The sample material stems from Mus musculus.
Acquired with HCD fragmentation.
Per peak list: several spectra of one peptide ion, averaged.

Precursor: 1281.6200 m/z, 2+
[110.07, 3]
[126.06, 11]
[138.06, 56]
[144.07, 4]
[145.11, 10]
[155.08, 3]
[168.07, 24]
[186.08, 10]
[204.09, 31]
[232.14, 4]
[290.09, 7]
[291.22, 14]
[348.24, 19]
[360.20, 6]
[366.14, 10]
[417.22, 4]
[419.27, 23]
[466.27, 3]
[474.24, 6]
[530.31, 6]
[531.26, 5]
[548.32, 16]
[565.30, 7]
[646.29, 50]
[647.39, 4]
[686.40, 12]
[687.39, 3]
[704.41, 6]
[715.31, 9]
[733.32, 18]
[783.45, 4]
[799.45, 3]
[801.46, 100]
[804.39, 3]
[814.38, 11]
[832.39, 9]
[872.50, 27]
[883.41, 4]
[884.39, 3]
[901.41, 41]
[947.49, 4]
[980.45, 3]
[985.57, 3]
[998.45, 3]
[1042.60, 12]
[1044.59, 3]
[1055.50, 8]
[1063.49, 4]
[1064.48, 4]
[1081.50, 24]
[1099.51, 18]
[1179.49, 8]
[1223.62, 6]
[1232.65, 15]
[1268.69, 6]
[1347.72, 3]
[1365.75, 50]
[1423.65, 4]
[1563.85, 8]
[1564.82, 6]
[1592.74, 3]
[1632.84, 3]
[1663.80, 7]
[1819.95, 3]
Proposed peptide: [iTRAQ4plex]-SQGGGDSVS[Phospho]PTPPEGLAPGVEAGK[iTRAQ4plex]
Probability correct: 99%
Modified residues: an iTRAQ 4-plex tag on the N-terminus, phosphorylation on S9 and an iTRAQ 4-plex tag on K24
Molecular formula: C100[13C]6H173N28[15N]2O41P
Calculated monoisotopic mass: 2561.2254 Da
Explained intensity: 66%
Peaks accounted for:
  145.11 tag ion
  155.08 int PG
  232.14 b1
  291.22 y1
  348.24 y2
  360.20 b2
  417.22 b3
  419.27 y3
  474.24 b4
  530.31 y4-H2O
  548.32 y4
  565.30 int PPEGLA
  646.29 b6
  647.39 y5
  686.40 y6-H2O
  687.39 y6-H2O isotope
  704.41 y6
  715.31 b7-H2O
  733.32 b7
  783.45 y7-H2O
  801.46 y7
  804.39 a8
  814.38 b8-H2O
  832.39 b8
  872.50 y8
  901.41 b9-H3PO4
  1042.60 y10
  1099.51 b11-H3PO4
  1179.49 b11-H2O
  1268.69 y12
  1365.75 y13
  1563.85 y15
  1663.80 b17-H3PO4